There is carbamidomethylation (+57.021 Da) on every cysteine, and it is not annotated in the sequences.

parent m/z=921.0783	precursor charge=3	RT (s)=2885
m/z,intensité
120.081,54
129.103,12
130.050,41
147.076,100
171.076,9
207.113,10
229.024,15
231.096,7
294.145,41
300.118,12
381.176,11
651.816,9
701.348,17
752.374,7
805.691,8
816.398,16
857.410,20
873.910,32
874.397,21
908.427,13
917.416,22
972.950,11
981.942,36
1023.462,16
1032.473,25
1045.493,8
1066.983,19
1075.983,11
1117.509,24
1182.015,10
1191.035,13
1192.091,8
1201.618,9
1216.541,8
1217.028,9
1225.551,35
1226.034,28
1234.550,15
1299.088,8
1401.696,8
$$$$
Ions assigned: y1 = 147.076 | y2 = 294.145 | y3 = 381.176 | b9 = 917.416 | b13 2+ = 651.816 | b14 = 1401.696 | b14 2+ = 701.348 | b16 2+ = 816.398 | b17 2+ = 873.910 | b19 2+ = 981.942 | b20 2+ = 1032.473 | b21 2+ = 1075.983 | b23 2+ = 1191.035 | b24 2+ = 1234.550 | y1-NH3 = 130.050 | b18-H2O 2+ = 908.427 | b19-H2O 2+ = 972.950 | b20-H2O 2+ = 1023.462 | b21-H2O 2+ = 1066.983 | b22-H2O 2+ = 1117.509 | b23-H2O 2+ = 1182.015 | b24-H2O 2+ = 1225.551 | b24-NH3 2+ = 1226.034 | b25-H2O 2+ = 1299.088 | internal TE = 231.096 | F immonium = 120.081
Sequences that fit:
#1 KDITGGSEERGATVTEDSETSTESFQ [0.90]
Mods: none | Molecular formula: C111H177N31O51 | Precursor error: -2.9 ppm | Matched intensity: 80% | Species: Homo sapiens | Measured neutral mass: 2760.213 Da

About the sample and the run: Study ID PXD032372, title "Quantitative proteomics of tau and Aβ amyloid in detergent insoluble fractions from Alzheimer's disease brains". In terms of species, the sample is from Homo sapiens. Sample details: material: frontal cortex; clinical group: Alzheimer's disease. The proteins had been digested by Lys-N. Spectra from Orbitrap Eclipse, fragmentation method HCD.